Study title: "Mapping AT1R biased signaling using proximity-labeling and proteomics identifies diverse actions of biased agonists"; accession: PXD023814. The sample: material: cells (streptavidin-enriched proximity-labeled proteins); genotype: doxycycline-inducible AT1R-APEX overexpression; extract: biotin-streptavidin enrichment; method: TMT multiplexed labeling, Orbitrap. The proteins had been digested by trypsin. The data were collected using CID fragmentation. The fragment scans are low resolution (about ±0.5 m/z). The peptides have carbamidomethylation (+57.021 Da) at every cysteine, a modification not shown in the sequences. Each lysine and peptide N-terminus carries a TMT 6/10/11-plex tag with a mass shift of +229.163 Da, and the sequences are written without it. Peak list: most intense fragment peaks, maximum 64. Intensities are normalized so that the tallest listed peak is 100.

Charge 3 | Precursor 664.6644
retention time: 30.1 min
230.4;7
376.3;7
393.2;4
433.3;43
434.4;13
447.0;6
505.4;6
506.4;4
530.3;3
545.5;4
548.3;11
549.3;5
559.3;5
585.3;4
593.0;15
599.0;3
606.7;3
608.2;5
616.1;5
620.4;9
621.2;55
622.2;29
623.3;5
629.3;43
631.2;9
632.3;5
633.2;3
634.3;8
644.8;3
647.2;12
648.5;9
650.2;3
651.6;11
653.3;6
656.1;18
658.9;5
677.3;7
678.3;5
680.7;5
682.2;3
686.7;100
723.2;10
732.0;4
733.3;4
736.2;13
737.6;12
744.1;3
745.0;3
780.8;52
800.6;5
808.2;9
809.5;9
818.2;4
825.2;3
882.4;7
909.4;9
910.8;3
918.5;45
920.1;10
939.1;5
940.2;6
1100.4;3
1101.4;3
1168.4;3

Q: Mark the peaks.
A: 376.3 [y1+]; 393.2 [b1+]; 433.3 [y2+]; 434.4 [y2+ 13C]; 530.3 [y3-H2O+]; 548.3 [y3+]; 549.3 [y3+ 13C]; 593.0 [b7++]; 621.2 [b3+]; 622.2 [b3+ 13C]; 629.3 [y8++]; 677.3 [y4+]; 686.7 [y9++]; 723.2 [b9++]; 736.2 [b4+]; 780.8 [b10++]; 808.2 [y5+]; 1100.4 [y7+]

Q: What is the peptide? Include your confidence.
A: {"YLDDRYEMEDGK": 0.99}

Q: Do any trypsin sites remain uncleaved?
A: Uncut after R5; total 1.

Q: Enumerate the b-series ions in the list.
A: b1, b3, b4, b7, b9 and b10.

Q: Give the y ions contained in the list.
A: y1, y2, y3, y4, y5, y7, y8 and y9.

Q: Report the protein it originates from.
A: Adenylate cyclase type 9 (ADCY9, O60503), residues 538 to 549.